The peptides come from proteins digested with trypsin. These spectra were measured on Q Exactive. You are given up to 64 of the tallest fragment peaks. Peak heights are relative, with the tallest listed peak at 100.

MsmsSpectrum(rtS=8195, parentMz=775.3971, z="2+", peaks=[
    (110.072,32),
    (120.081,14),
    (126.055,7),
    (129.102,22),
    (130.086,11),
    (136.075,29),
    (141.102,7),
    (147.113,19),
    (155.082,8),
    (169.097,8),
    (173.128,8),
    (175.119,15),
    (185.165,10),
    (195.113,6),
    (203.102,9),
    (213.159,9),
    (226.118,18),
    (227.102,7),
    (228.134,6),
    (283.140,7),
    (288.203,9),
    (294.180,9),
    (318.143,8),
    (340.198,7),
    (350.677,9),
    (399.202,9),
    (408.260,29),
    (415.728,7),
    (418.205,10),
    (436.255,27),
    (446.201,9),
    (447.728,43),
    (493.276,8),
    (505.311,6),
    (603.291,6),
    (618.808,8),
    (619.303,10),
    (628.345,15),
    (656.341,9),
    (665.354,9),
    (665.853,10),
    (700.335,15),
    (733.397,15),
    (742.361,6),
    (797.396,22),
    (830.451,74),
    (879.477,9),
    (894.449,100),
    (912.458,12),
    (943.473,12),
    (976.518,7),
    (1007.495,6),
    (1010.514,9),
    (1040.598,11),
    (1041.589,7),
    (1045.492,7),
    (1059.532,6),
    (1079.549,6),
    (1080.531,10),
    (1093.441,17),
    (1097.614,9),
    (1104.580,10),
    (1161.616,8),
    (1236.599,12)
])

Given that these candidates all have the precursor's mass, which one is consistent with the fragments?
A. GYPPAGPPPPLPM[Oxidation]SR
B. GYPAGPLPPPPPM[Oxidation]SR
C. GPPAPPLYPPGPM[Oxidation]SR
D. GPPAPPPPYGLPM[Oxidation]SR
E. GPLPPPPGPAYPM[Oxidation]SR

B, namely GYPAGPLPPPPPM[Oxidation]SR. In terms of matched b and y ions, the counts are 3 for A, 12 for B, 2 for C, 2 for D and 2 for E.

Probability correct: 0.99
Fragment ions: 136.075 (imm(Y)); 175.119 (y1); 226.118 (internal PAG); 318.143 (b3); 399.202 (y7++); 415.728 (y8-CH4SO++); 418.205 (a5); 436.255 (internal PAGPL); 446.201 (b5); 447.728 (y8++); 603.291 (y5); 628.345 (a7); 656.341 (b7); 665.354 (y13++); 665.853 (y13++ M+1); 733.397 (y7-CH4SO); 797.396 (y7); 830.451 (y8-CH4SO); 894.449 (y8); 1097.614 (y11-CH4SO); 1104.580 (y10); 1161.616 (y11)